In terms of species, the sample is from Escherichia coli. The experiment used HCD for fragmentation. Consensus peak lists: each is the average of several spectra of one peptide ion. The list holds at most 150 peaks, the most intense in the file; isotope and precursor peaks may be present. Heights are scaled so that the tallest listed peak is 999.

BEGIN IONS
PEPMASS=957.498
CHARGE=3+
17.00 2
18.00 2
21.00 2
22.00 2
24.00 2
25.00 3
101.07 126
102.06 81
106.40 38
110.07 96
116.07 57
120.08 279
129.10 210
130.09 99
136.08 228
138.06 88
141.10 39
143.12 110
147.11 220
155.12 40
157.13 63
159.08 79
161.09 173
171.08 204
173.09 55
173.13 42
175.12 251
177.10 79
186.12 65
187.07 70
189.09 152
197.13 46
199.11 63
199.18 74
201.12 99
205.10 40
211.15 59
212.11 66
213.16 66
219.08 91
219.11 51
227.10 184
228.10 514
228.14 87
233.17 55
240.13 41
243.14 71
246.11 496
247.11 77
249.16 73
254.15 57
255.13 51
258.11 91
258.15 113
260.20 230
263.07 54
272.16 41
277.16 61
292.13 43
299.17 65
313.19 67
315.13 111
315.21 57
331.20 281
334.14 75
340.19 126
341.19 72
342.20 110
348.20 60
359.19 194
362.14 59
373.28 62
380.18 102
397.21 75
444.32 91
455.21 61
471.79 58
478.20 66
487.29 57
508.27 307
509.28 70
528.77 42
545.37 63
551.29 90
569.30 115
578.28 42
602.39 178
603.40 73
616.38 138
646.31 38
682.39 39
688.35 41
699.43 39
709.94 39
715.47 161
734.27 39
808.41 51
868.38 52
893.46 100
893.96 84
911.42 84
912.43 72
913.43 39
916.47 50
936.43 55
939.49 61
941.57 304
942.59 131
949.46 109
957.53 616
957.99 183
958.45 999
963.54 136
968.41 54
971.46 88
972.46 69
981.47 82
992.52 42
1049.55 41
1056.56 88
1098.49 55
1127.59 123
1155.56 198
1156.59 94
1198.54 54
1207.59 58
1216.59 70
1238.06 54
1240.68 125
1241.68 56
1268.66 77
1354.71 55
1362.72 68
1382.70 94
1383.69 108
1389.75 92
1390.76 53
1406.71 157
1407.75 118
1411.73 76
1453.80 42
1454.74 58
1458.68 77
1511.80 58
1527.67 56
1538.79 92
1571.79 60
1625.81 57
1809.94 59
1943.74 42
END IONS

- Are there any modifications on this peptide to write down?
  Yes, the peptide has a sodium ion in place of a proton on E7.

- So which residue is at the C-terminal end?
  K (lysine).

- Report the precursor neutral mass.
  Multiplying (m/z − 1.00728) by 3 gives a neutral mass of 2869.472 Da.

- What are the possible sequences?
  TSGLLGEQYLALNVGFEDPELGTAILK with a sodium ion in place of a proton (+21.982 Da) (unlocalised) (0.99)

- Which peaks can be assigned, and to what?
    101.07 imm Q
  102.06 imm E
  120.08 imm F
  129.10 y_1-H2O
  130.09 y_1-NH3
  136.08 imm Y
  147.11 y_1
  161.09 a_2
  171.08 b_2-H2O
  189.09 b_2
  228.10 b_3-H2O
  240.13 int SGL-H2O
  246.11 b_3
  247.11 b_3 M+1
  254.15 int LGT-H2O
  258.15 int SGL
  260.20 y_2
  272.16 int LGT
  299.17 int ALN
  331.20 a_4
  334.14 int GFE
  340.19 int PEL
  341.19 b_4-H2O
  348.20 int YLA
  359.19 b_4
  373.28 y_3
  397.21 int PELG
  444.32 y_4
  455.21 int DPEL
  545.37 y_5
  569.30 int PELGTA
  602.39 y_6
  603.40 y_6 M+1
  715.47 y_7
  941.57 y_9
  942.59 y_9 M+1
  971.46 b_9
  972.46 b_9 M+1
  1155.56 b_11
  1268.66 b_12
  1354.71 a_13
  1382.70 b_13
  1383.69 b_13 M+1
  1389.75 y_13
  1390.76 y_13 M+1
  1538.79 b_15

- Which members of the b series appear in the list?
  b2, b3, b4, b9, b11, b12, b13 and b15.

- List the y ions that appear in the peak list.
  y1, y2, y3, y4, y5, y6, y7, y9 and y13.

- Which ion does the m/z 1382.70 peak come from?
  m/z 1382.70 is due to b_13, that is, the first 13 residues (TSGLLGEQYLALN), charge 1+.

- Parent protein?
  Intermembrane phospholipid transport system binding protein MlaD (mlaD, P64604), residues 103 to 129.